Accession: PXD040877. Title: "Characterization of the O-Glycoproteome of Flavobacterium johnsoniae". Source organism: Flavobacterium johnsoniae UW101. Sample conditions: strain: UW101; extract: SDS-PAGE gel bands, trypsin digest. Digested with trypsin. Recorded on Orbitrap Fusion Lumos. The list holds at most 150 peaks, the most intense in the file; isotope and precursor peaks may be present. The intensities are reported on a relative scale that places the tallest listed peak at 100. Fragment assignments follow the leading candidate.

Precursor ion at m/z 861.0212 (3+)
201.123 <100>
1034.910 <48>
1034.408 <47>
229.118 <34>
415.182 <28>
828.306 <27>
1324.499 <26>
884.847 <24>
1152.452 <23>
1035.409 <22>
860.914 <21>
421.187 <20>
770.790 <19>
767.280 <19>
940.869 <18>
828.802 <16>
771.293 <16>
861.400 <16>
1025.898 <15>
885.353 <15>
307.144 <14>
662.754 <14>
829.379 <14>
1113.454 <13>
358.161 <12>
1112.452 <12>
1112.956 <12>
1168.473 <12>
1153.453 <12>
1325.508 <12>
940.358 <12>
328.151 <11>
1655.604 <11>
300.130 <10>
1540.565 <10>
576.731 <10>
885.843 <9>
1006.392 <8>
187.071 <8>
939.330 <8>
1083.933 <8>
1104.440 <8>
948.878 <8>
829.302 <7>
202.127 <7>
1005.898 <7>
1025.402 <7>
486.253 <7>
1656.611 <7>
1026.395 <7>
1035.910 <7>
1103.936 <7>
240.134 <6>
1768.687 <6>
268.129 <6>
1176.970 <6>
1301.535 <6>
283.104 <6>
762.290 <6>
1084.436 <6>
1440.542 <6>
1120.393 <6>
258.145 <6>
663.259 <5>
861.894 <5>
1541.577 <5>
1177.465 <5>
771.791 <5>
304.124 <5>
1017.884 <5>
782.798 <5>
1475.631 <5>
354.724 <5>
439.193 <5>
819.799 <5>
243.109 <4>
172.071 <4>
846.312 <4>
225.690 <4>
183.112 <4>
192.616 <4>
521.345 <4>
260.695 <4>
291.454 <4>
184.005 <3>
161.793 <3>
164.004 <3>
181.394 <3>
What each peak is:
int(GN)	172.07
int(EG)	187.07
a2	201.12
a2 isotope	202.13
b2	229.12
int(NQ)	243.11
int(GNQ)	300.13
y2	307.14
b3	358.16
b4	415.18
y3	421.19
y10²⁺	576.73
y12²⁺	662.75
y12²⁺ isotope	663.26
y6	767.28
y14²⁺	770.79
y14²⁺ isotope	771.29
y14²⁺ 2nd isotope	771.79
y15-NH3²⁺	819.80
y15²⁺	828.31
y15²⁺ isotope	828.80
y15²⁺ 2nd isotope	829.30
y16²⁺	884.85
y16²⁺ isotope	885.35
y8	939.33
y17-NH3²⁺	940.36
y17²⁺	948.88
y18²⁺	1005.90
y18²⁺ isotope	1006.39
y19-H2O²⁺	1025.40
y19-NH3²⁺	1025.90
y19-NH3²⁺ isotope	1026.40
y19²⁺	1034.41
y19²⁺ isotope	1034.91
y19²⁺ 2nd isotope	1035.41
y19²⁺ 3rd isotope	1035.91
y20²⁺	1083.93
y20²⁺ isotope	1084.44
y21-NH3²⁺	1103.94
y21-NH3²⁺ isotope	1104.44
y21²⁺	1112.45
y21²⁺ isotope	1112.96
y21²⁺ 2nd isotope	1113.45
y10	1152.45
y10 isotope	1153.45
y22²⁺	1176.97
y22²⁺ isotope	1177.47
y12	1324.50
y12 isotope	1325.51
y14	1540.57
y14 isotope	1541.58
y15	1655.60
y15 isotope	1656.61
y16	1768.69
Peptide matches:
* DIEGVGNQLDTDGDGRGDAC[Carbamidomethyl]DNC[Carbamidomethyl]K [99%]
PTMs: carbamidomethylation on C20 and carbamidomethylation on C23
Formula: C98H157N33O45S2
Theoretical neutral mass: 2580.0453 Da
Error: -1.4 ppm
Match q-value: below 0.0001
Species: Flavobacterium johnsoniae
Residues the ladder does not order: D1-I2, T11-D12, G13-D14, G15-R16, G17-D18, A19-D21, C23-K24